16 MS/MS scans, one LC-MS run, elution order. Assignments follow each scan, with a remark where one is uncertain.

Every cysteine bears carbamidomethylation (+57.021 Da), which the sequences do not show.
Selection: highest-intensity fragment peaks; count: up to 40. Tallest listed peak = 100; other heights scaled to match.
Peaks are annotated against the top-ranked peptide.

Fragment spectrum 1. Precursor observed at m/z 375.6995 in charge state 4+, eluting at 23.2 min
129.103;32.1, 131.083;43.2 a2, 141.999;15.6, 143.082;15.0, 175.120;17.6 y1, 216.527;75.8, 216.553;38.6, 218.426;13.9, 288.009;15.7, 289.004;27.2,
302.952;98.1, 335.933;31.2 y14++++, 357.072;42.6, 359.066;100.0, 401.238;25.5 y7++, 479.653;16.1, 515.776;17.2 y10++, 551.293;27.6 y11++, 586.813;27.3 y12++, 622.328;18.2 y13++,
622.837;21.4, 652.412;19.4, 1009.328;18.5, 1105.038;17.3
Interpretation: SAPAAAGGDKEAAARR picked at isotope +1
How sure: very likely, 90%
Not ruled out: nothing close
Mods: none
Elemental formula: C60H103N23O22
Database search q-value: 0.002
Protein: Neurabin-2 (PPP1R9B, Q96SB3)
Residues: 154-169
Protein's organism: Homo sapiens

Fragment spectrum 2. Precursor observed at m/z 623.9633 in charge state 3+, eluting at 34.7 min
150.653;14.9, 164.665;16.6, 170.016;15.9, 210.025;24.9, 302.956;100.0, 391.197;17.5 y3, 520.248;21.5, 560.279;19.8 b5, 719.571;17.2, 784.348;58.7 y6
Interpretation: SRSQTPNNTVTYESER picked at isotope +1
How sure: toss-up, 60%
Not ruled out: anything else, toss-up, 40%

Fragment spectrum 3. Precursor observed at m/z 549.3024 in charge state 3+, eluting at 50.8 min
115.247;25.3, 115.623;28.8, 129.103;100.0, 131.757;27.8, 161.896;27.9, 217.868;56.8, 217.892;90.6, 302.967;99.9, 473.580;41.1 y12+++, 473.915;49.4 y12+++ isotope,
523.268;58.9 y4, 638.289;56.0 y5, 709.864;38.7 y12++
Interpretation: LLHGTLIMKDSNFR picked at isotope +1
How sure: toss-up, 60%
Not ruled out: anything else, toss-up, 40%

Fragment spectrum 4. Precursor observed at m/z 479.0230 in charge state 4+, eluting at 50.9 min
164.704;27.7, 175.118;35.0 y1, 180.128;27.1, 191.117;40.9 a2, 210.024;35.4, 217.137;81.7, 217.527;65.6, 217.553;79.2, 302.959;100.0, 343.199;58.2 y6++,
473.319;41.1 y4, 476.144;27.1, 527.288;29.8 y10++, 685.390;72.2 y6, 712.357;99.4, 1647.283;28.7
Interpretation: FAGASIKIAPAEAPDAKVR picked at isotope +1
How sure: toss-up, 60%
Not ruled out: anything else, toss-up, 40%

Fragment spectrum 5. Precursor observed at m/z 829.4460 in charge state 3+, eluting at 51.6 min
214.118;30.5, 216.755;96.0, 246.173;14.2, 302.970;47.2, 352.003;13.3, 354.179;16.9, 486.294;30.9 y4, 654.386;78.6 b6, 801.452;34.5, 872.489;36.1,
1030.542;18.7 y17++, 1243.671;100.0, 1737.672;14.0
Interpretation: RVLGEVYLHTWITENTSIPTR picked at isotope +1
How sure: toss-up, 50%
Not ruled out: anything else, toss-up, 50%

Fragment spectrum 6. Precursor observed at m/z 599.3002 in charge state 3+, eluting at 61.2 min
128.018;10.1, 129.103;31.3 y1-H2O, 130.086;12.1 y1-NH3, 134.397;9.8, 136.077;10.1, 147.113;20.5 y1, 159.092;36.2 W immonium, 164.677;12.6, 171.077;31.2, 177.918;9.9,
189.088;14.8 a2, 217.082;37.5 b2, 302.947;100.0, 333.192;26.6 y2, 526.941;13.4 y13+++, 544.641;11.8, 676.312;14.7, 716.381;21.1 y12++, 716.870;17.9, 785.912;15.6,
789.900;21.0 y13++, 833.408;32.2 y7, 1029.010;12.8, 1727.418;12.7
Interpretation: TDFSKVFHGNESLWK picked at isotope +1
How sure: very likely, 90%
Not ruled out: nothing close
Mods: none
Elemental formula: C83H119N21O24
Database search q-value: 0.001
Protein: Dehydrogenase/reductase SDR family member 2, mitochondrial (DHRS2, Q13268)
Residues: 220-234
Protein's organism: Homo sapiens

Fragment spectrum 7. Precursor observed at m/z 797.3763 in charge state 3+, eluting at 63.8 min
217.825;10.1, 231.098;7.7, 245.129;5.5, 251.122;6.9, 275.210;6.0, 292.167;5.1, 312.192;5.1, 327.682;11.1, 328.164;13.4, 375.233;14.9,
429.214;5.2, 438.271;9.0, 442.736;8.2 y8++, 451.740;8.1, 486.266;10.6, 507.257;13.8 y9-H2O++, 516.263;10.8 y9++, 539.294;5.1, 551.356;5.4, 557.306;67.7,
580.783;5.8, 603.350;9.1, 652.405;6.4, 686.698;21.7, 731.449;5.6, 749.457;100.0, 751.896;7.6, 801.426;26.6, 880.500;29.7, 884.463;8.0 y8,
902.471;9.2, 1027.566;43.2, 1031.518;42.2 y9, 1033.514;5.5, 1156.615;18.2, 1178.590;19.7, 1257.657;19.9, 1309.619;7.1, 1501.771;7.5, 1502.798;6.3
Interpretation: CHESACGRTVSLFSPAFYTAK picked at isotope +1
How sure: long shot, 35%
Not ruled out: anything else, likely, 65%

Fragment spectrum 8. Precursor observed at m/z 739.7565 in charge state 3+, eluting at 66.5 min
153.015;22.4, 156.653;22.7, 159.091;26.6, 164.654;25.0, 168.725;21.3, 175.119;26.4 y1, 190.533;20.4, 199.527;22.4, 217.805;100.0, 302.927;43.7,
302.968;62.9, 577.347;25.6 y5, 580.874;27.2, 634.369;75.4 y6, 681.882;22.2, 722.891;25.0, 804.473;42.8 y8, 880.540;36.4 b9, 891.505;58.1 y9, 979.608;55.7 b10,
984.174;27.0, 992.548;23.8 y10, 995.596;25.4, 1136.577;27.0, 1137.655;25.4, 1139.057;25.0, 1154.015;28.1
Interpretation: GVLANRVAVVTGSTSGIGFAIAR picked at isotope +1
How sure: very likely, 90%
Not ruled out: nothing close
Mods: none
Elemental formula: C97H166N30O29
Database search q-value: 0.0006
Protein: Dehydrogenase/reductase SDR family member 2, mitochondrial (DHRS2, Q13268)
Residues: 32-54
Protein's organism: Homo sapiens

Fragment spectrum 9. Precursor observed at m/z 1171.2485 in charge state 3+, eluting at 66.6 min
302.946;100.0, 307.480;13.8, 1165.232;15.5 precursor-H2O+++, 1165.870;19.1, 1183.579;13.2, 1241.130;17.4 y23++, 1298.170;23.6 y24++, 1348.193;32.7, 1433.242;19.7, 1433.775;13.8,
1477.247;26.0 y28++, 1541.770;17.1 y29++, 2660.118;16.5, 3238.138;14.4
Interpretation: QTAEESGITNSASSTLLSEYNVTN[+0.9840]NSVALRTPR
How sure: long shot, 15%
Not ruled out: QTAEESGITNSASSTLLSEYN[+0.9840]VTNNSVALRTPR, long shot, 15%; QTAEESGITNSASSTLLSEYNVTNN[+0.9840]SVALRTPR, long shot, 15%; anything else, toss-up, 55%
Localization is not certain.

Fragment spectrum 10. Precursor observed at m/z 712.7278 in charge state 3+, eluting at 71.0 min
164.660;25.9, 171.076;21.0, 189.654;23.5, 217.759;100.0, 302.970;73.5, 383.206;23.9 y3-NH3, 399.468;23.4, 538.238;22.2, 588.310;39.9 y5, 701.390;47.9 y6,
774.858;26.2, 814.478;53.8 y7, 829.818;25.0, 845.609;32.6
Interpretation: TLGPINVNVGPQMIISTPQR picked at isotope +1
How sure: toss-up, 60%
Not ruled out: anything else, toss-up, 40%

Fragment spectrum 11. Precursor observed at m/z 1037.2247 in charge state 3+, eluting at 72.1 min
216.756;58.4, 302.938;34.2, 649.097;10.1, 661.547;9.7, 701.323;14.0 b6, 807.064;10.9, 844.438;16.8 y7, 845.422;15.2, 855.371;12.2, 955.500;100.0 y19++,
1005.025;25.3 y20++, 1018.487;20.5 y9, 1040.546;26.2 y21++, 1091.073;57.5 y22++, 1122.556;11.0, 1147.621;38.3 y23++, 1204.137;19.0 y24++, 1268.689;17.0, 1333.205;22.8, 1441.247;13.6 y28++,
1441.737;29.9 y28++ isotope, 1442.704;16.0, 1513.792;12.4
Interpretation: LLGCEQLLTAVPGRSPAAALASSPSEGWLR picked at isotope +2
How sure: very likely, 85%
Not ruled out: anything else, long shot, 15%
Mods: only the fixed ones
Elemental formula: C136H223N39O42S
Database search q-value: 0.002
Protein: Serine/threonine-protein kinase N3 (PKN3, Q6P5Z2)
Residues: 285-314
Protein's organism: Homo sapiens

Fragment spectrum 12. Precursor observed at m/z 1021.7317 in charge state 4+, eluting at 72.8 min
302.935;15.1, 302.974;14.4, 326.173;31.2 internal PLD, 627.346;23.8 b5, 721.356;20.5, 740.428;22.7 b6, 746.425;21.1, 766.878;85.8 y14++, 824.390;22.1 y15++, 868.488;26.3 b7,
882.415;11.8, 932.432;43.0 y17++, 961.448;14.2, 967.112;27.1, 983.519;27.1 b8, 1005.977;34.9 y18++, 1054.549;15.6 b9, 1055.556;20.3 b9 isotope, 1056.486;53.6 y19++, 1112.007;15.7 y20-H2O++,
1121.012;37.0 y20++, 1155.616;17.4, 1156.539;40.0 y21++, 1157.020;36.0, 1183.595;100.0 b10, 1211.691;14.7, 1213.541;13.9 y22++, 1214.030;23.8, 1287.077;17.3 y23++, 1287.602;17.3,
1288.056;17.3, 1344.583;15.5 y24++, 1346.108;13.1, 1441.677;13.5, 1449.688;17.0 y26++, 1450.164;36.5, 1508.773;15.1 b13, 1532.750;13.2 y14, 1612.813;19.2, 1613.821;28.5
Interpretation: DRIELLQDAEPLDFNAETFTDDPLESESGRYQPGGR picked at isotope +3
How sure: likely, 65%
Not ruled out: DRIELLQDAEPLDFN[+0.9840]AETFTDDPLESESGRYQPGGR picked at isotope +2, long shot, 20%
The extra dalton could be deamidation or an isotope peak.
Protein: G-protein coupled receptor-associated protein LMBRD2 (LMBRD2, Q68DH5)
Residues: 647-682
Protein's organism: Homo sapiens

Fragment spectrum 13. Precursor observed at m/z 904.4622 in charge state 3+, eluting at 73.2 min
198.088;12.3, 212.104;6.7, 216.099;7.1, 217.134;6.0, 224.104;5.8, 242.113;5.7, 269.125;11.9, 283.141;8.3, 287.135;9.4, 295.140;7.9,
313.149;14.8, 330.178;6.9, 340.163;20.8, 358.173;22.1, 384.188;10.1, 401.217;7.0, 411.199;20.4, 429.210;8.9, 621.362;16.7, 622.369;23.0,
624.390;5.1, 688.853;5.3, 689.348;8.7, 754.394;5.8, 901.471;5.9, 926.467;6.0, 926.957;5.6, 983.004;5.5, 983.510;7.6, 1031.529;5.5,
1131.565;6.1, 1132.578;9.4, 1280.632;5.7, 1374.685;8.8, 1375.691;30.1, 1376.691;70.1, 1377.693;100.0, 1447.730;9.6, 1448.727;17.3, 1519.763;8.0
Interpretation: none found

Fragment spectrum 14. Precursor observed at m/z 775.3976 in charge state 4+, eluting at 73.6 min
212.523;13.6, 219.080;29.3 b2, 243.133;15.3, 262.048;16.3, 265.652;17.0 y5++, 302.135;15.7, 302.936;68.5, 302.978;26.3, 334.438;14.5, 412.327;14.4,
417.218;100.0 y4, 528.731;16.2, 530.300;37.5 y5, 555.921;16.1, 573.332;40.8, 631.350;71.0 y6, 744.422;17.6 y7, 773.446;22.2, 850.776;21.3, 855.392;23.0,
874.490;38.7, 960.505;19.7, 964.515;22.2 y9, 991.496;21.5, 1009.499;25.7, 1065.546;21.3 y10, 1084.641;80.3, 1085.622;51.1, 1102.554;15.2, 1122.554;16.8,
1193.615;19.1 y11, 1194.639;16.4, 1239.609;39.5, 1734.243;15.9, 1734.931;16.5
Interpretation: SMESIEIDQKLQEIMKQTGYLTIGGQR picked at isotope +2
How sure: likely, 75%
Not ruled out: SMESIEIDQKLQ[+0.9840]EIMKQTGYLTIGGQR picked at isotope +1, long shot, 5%; SMESIEIDQ[+0.9840]KLQEIMKQTGYLTIGGQR picked at isotope +1, long shot, 5%
The extra dalton could be deamidation or an isotope peak.
Protein: Dual specificity mitogen-activated protein kinase kinase 7 (MAP2K7, O14733)
Residues: 86-112
Protein's organism: Homo sapiens

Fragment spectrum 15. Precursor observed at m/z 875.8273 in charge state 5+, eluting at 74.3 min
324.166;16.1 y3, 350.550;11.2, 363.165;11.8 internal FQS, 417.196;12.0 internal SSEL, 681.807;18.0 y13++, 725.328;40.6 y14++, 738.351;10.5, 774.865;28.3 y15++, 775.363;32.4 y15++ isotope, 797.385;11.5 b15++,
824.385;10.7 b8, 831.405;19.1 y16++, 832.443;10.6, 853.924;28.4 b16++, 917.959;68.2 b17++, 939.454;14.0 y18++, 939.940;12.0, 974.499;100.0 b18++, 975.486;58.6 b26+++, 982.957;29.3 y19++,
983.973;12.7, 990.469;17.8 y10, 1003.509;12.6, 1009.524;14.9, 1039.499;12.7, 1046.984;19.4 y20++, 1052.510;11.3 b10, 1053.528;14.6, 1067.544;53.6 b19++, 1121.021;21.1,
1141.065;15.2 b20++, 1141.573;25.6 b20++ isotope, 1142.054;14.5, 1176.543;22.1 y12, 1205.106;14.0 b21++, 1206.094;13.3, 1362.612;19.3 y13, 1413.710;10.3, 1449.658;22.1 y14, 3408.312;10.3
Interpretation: NVIHASDSVEGAQREIQLWFQSSELVSWADGGQHSSIHPA picked at isotope +2
How sure: very likely, 90%
Not ruled out: nothing close
Mods: none
Elemental formula: C191H286N56O63
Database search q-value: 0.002
Protein: Nucleoside diphosphate kinase, mitochondrial (NME4, O00746)
Residues: 148-187
Protein's organism: Homo sapiens

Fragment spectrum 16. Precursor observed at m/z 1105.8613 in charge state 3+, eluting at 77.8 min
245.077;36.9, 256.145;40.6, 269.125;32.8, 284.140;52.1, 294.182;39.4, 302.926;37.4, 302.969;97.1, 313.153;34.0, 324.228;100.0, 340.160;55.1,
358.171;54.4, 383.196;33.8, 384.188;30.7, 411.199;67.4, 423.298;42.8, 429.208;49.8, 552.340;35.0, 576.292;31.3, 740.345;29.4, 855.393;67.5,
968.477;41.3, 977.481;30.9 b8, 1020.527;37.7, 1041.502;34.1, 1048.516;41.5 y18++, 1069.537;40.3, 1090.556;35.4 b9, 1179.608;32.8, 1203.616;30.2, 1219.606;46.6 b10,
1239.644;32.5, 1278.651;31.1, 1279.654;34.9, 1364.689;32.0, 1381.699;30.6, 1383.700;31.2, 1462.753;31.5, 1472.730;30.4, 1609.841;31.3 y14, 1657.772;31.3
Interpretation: MLDLLEDFLEHEGYKYERIDGGITGNMR picked at isotope +1
How sure: toss-up, 45%
Not ruled out: anything else, toss-up, 55%

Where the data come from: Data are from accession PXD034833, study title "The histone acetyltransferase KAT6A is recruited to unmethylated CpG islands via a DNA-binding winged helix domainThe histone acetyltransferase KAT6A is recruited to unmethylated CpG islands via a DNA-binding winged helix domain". The sample is from Homo sapiens. Experimental condition: strain: HEK293; material: cells; extract: FLAG immunoprecipitation. Proteolytic enzyme: trypsin. Note that the data were acquired on Q Exactive HF with HCD fragmentation.